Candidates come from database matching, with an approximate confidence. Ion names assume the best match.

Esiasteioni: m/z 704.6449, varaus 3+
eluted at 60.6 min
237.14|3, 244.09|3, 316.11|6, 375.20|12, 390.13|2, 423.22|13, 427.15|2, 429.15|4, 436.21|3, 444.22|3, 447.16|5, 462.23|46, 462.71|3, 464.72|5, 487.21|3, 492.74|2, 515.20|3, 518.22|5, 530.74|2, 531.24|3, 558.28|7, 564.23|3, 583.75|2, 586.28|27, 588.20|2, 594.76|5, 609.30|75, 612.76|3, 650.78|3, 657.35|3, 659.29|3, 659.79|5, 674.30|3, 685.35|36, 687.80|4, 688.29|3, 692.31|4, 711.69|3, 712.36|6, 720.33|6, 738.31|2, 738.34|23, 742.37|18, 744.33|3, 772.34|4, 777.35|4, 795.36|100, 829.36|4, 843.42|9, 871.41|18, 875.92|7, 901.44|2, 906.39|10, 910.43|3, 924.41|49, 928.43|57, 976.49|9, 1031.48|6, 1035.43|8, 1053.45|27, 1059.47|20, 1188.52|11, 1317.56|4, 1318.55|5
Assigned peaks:
y(3)	375.20
y(4)	462.23
y(5)	609.30
y(6)	738.34
y(7)	795.36
y(8)	924.41
y(8)^2	462.71
y(9)	1053.45
b(2)	237.14
b(3)	423.22
b(4)	586.28
b(5)	685.35
b(6)	742.37
b(7)	871.41
b(7)^2	436.21
b(8)	928.43
b(8)^2	464.72
b(9)	1059.47
b(10)	1188.52
b(10)^2	594.76
b(11)	1317.56
b(11)^2	659.29
b(12)^2	687.80
y(4)-H2O	444.22
y(6)-H2O	720.33
y(7)-H2O	777.35
y(8)-H2O	906.39
y(9)-H2O	1035.43
y(9)-H2O^2	518.22
y(10)-H2O^2	583.75
b(8)-H2O	910.43
a(4)	558.28
a(5)	657.35
a(7)	843.42
a(9)	1031.48
int GEG	244.09
int EEG	316.11
int MEE	390.13
int EGME	447.16
int HWY	487.21
b(11)^2 13C	659.79
b(11) 13C	1318.55
Call: VHWYVGEGMEEGEFSEAR (99%)
Modified residues: none; Molecular formula: C93H130N24O31S; Calculated monoisotopic mass: 2110.9055 Da; Matched intensity: 89%; Backbone bonds with an ion: 14 of 17; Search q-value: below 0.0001; Measured neutral mass: 2110.913 Da; Peptide ends: one end was not made by the enzyme; Residues the ladder does not order: V1-H2, E16-R18

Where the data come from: The sample comes from Homo sapiens. Digestion was done with trypsin. Instrument: timsTOF Pro.